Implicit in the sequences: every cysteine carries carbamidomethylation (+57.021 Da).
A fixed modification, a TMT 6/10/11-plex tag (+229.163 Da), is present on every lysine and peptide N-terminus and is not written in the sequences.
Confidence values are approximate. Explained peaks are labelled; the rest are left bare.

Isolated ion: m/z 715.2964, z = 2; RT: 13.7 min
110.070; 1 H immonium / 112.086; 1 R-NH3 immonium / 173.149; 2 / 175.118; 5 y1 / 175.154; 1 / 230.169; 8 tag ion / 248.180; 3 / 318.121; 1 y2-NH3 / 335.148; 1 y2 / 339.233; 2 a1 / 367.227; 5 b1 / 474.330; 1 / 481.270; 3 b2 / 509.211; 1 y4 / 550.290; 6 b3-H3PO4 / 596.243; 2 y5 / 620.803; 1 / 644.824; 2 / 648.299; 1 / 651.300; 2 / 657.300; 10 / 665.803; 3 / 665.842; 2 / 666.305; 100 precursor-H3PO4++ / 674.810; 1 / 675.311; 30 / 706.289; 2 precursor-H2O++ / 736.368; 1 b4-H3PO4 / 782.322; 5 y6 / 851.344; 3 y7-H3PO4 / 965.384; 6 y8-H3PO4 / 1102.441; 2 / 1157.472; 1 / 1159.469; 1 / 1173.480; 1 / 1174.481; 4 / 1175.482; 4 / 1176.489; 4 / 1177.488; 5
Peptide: HNS[+79.9663]WSSSCR, probability 0.99
Mods: phosphorylation on S3 | Chemical formula: C52[13C]4H86N18[15N]O21PS | Precursor error: -1.8 ppm | Explained intensity: 65% | Bond coverage: 7 of 8 | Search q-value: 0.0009 | Taxon: Danio rerio | Order not fixed by the main ion series: none

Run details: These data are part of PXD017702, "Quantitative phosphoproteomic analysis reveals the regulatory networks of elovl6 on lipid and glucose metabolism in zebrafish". The biological source of the sample is Danio rerio. Liver lysis in 8 M urea, trypsin digestion, TMT labelling and pooling, high-pH reverse-phase fractionation into 6 fractions, IMAC phosphopeptide enrichment; nanoLC (EASY-nLC 1000) Q Exactive Plus DDA, HCD. Sample details: material: liver; extract: IMAC phosphopeptide enrichment; tmt mix: wild type and elovl6 knockout livers. Proteins were cut into peptides with trypsin. Precursors were fragmented using HCD; instrument: Q Exactive Plus.